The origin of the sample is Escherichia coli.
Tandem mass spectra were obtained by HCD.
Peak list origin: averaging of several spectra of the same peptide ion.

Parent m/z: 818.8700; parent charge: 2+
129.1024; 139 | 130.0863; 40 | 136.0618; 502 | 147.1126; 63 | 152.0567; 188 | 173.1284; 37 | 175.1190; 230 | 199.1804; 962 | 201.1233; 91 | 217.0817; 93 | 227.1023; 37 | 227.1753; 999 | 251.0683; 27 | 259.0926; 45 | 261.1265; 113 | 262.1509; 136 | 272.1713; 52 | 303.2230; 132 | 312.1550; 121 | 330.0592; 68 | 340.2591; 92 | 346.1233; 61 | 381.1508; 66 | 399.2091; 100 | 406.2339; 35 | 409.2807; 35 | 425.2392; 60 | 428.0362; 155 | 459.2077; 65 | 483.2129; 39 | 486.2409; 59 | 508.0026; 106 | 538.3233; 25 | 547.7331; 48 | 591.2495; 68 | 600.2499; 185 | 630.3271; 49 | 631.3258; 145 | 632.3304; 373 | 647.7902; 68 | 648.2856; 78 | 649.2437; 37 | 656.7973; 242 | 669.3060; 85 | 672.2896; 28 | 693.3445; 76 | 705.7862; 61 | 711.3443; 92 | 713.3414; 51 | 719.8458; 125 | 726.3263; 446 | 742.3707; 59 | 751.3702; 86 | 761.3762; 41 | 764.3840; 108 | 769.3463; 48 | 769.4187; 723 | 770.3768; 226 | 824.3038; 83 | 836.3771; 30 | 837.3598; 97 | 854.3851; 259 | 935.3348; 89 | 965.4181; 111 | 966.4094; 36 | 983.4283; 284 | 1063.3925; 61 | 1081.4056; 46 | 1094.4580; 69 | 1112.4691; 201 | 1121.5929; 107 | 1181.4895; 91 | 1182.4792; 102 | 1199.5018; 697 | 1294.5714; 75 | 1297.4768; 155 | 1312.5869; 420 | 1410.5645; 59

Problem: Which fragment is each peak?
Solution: y1 +R (175.1190); y2 +S (262.1509); y3 +H (399.2091); y4 +S (486.2409); y7 +GS[+79.9663]N (824.3038); y9 +EQ (1081.4056); y11 +SE (1297.4768); y11++ (649.2437); y12 +I (1410.5645); y12++ (705.7862); b2 +II (227.1753); b3 +I (340.2591); y6-H3PO4 (669.3060); y7-H3PO4 (726.3263); y8-H3PO4 (854.3851); y8-NH3 (935.3348); y9-H3PO4 (983.4283); y9-H2O (1063.3925); y10-H3PO4 (1112.4691); y11-H3PO4 (1199.5018); y11-H3PO4++ (600.2499); y12-H3PO4 (1312.5869); y12-H3PO4++ (656.7973); y13-H3PO4++ (713.3414); b4-H2O (409.2807); b5-H2O (538.3233); a2 (199.1804); internal IS-CO (173.1284); internal IS (201.1233); internal SE (217.0817); internal EE (259.0926); internal SEE (346.1233); internal ISEE (459.2077)

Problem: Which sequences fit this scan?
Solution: IIISEEQGS[+79.9663]NSHSR
ID confidence: good, 90%
Not ruled out: IIISEEQGSNS[+79.9663]HSR, speculative, 10%
Localization is not certain.

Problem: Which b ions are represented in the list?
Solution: b2 and b3.

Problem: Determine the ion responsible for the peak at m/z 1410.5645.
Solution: The ion y12 accounts for m/z 1410.5645: the last 12 residues (ISEEQGSNSHSR), charge 1+.

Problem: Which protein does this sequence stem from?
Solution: Polyphosphate kinase (ppk, P0A7B1), residues 61 to 74.